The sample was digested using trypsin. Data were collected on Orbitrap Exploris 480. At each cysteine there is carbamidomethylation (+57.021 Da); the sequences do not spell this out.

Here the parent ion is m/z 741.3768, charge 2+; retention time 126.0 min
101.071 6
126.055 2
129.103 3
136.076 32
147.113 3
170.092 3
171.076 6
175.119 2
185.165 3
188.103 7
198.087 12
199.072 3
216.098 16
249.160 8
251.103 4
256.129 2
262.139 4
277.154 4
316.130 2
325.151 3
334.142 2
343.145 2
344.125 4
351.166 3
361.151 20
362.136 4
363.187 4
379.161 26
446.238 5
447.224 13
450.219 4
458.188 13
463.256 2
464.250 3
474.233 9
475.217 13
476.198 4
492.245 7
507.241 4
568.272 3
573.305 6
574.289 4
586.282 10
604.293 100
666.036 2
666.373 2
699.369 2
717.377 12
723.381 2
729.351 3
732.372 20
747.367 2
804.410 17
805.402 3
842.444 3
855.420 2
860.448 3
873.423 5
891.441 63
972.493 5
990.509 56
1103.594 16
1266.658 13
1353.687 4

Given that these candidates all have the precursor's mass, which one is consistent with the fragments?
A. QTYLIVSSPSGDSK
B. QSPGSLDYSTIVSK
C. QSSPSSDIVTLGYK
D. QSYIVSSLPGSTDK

Select D (QSYIVSSLPGSTDK). The matched b and y ions number 2 for A, 4 for B, 4 for C and 16 for D.

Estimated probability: 0.99
Peak annotations: 101.071: a1, 129.103: y1-H2O, 136.076: imm Y, 147.113: y1, 188.103: a2, 198.087: b2-H2O, 199.072: b2-NH3, 216.098: b2, 249.160: int(YI-CO), 251.103: int(SY), 262.139: y2, 277.154: int(YI), 351.166: a3, 361.151: b3-H2O, 362.136: b3-NH3, 363.187: y3, 379.161: b3, 450.219: y4, 458.188: int(PGSTD), 463.256: int(SYIV), 464.250: a4, 474.233: b4-H2O, 475.217: b4-NH3, 492.245: b4, 507.241: y5, 573.305: b5-H2O, 574.289: b5-NH3, 586.282: y6-H2O, 604.293: y6, 699.369: y7-H2O, 717.377: y7, 732.372: precursor-H2O(2+), 747.367: b7-H2O, 804.410: y8, 860.448: b8-H2O, 873.423: y9-H2O, 891.441: y9, 972.493: y10-H2O, 990.509: y10, 1103.594: y11, 1266.658: y12, 1353.687: y13